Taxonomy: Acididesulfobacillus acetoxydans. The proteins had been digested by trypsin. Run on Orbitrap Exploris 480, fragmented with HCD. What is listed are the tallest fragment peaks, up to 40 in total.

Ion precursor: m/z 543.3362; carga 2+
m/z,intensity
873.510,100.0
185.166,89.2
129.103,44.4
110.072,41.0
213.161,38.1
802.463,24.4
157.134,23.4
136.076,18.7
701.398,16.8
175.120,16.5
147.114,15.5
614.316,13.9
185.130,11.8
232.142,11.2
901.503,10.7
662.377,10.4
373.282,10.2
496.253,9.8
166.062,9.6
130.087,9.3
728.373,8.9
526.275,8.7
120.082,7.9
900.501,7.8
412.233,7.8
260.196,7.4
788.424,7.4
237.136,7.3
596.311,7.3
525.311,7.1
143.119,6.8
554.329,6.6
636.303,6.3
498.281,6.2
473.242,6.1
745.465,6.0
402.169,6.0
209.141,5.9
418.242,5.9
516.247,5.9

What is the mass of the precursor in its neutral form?
Multiplying (m/z − 1.00728) by 2 gives a neutral mass of 1084.658 Da.

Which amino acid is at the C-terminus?
That is lysine (K).

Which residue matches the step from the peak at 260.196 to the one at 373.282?
Subtraction gives 113.086, which matches the residue mass of leucine or isoleucine (L/I) (113.084).

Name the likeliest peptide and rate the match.
VIAGGTDVLIK
Confidence in the match: 99%

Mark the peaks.
129.103 y1-H2O, 130.087 y1-NH3, 147.114 y1, 157.134 int IA-CO, 185.130 int IA, 185.166 a2, 213.161 b2, 260.196 y2, 373.282 y3, 596.311 b7-H2O, 614.316 b7, 802.463 y8, 873.510 y9

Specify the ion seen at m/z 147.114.
The ion y1 gives the peak at m/z 147.114; it corresponds to the last residue (K), charge 1+.